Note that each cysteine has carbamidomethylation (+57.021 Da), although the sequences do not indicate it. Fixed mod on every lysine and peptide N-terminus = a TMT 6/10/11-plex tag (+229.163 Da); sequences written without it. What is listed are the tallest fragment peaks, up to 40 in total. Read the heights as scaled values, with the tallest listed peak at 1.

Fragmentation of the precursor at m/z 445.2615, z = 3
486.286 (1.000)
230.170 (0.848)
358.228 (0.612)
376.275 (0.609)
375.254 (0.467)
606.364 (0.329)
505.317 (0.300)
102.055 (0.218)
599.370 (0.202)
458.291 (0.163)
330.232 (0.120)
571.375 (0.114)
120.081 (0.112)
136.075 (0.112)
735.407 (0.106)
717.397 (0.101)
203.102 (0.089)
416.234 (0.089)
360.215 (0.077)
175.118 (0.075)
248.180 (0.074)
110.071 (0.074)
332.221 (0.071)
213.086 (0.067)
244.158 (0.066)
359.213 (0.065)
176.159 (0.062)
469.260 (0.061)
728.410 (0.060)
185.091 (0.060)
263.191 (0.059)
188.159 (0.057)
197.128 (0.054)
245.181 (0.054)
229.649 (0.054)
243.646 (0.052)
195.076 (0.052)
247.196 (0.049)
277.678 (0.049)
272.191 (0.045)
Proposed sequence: QQLETEK, near certain, 99%
Mods: only the fixed ones; Backbone bonds with an ion: 6 of 6; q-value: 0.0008; Protein's organism: Mus musculus
Assigned peaks:
486.286 (1.000) b(2)
230.170 (0.848) whole tag
358.228 (0.612) b(1)
376.275 (0.609) y(1)
375.254 (0.467) none
606.364 (0.329) y(3)
505.317 (0.300) y(2)
102.055 (0.218) imm(E)
599.370 (0.202) b(3)
458.291 (0.163) a(2)
330.232 (0.120) a(1)
571.375 (0.114) a(3)
120.081 (0.112) none
136.075 (0.112) none
735.407 (0.106) y(4)
717.397 (0.101) y(4)-H2O
203.102 (0.089) none
416.234 (0.089) y(5)-NH3++
360.215 (0.077) none
175.118 (0.075) none
248.180 (0.074) none
110.071 (0.074) none
332.221 (0.071) none
213.086 (0.067) none
244.158 (0.066) y(2)-H2O++
359.213 (0.065) none
176.159 (0.062) none
469.260 (0.061) b(2)-NH3
728.410 (0.060) b(4)
185.091 (0.060) none
263.191 (0.059) none
188.159 (0.057) none
197.128 (0.054) none
245.181 (0.054) none
229.649 (0.054) none
243.646 (0.052) none
195.076 (0.052) none
247.196 (0.049) none
277.678 (0.049) none
272.191 (0.045) none

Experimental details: The sample is from Mus musculus. Sample details: material: CD4+ T cell blasts; extract: streptavidin affinity purification; mixed: p110δ-AviTag vs control pull-down, unstimulated vs TCR-stimulated. For digestion, trypsin was used. The peptide ions were fragmented by HCD; the mass spectrometer was Q Exactive Plus.